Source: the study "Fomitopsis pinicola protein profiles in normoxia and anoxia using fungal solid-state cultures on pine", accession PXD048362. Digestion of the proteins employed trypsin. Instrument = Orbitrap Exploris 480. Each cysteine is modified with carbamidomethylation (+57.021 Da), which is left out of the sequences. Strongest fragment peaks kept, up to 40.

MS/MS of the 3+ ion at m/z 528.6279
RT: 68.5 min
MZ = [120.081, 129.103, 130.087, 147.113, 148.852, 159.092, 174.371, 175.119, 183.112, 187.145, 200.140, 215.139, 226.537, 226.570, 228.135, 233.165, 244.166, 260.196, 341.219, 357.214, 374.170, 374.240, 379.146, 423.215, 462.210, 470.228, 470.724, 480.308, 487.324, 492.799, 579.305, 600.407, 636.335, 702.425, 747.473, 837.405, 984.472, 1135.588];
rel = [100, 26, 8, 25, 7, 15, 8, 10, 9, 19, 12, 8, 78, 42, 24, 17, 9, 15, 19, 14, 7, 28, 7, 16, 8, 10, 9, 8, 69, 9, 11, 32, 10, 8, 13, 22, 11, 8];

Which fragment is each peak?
{"147.113": "y1", "260.196": "y2", "374.240": "y3", "487.324": "y4", "244.166": "y4²⁺", "600.407": "y5", "747.473": "y6", "423.215": "b3", "579.305": "b5", "837.405": "b8", "984.472": "b9", "129.103": "y1-H2O", "130.087": "y1-NH3", "357.214": "y3-NH3", "200.140": "int. LN-CO", "228.135": "int. LN", "341.219": "int. ILN", "120.081": "imm F", "159.092": "imm W"}

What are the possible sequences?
{"WVHGVGSNFILNLK": "99%"}

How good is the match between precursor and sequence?
The calculated m/z equals 528.6279; accordingly, the error equals -0.1 ppm.

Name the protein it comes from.
NADPH--cytochrome P450 reductase (DAEQUDRAFT_761804, A0A165TRR4, Daedalea quercina), residues 489 to 502; number of other genes with the same peptide: 1.

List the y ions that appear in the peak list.
y1, y2, y3, y4, y5 and y6.

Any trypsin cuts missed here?
Zero.